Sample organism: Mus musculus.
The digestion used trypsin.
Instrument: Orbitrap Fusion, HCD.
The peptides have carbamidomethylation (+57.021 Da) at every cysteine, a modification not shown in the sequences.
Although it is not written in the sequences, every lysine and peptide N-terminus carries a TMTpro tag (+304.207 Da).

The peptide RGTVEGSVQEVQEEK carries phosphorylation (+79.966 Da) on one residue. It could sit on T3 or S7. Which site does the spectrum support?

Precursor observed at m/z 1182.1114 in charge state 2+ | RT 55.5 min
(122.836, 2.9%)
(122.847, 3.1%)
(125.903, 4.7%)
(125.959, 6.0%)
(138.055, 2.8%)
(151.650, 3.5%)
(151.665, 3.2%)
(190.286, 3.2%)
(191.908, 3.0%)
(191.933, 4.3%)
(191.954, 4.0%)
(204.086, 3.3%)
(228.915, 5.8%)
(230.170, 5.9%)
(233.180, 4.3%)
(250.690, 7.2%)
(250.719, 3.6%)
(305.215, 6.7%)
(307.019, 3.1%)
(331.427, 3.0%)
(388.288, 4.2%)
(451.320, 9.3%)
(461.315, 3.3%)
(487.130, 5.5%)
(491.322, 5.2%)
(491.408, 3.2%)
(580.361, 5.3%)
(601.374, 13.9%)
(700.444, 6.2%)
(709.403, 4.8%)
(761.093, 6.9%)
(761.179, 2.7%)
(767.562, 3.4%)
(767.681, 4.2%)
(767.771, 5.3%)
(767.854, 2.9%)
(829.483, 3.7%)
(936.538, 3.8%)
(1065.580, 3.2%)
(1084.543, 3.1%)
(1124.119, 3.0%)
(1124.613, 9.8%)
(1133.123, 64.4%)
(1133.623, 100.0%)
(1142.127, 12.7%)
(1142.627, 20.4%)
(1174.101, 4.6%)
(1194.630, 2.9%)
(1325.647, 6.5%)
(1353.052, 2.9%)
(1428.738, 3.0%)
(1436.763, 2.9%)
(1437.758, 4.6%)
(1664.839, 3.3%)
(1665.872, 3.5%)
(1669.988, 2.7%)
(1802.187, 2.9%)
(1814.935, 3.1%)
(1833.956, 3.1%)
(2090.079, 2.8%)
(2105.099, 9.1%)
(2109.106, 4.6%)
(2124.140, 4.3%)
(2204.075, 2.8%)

The modification is on T3: RGT[+79.9663]VEGSVQEVQEEK. There is a fit between y10 at 1436.763 and y12 at 1664.839 and T3, and none between y10 at 1436.763 and y12 at 1664.839 and S7.

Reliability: high, 98%
Interpreted peaks: cleaved tag = 305.215 | y1 = 451.320 | b1 = 461.315 | y2 = 580.361 | b3-98 = 601.374 | b4-98 = 700.444 | y3 = 709.403 | b5-98 = 829.483 | y5 = 936.538 | y6 = 1065.580 | p-98(2+) = 1133.123 | p-98(2+) isotope = 1133.623 | y10 = 1436.763 | y10 isotope = 1437.758 | y12 = 1664.839 | b14-98 = 1814.935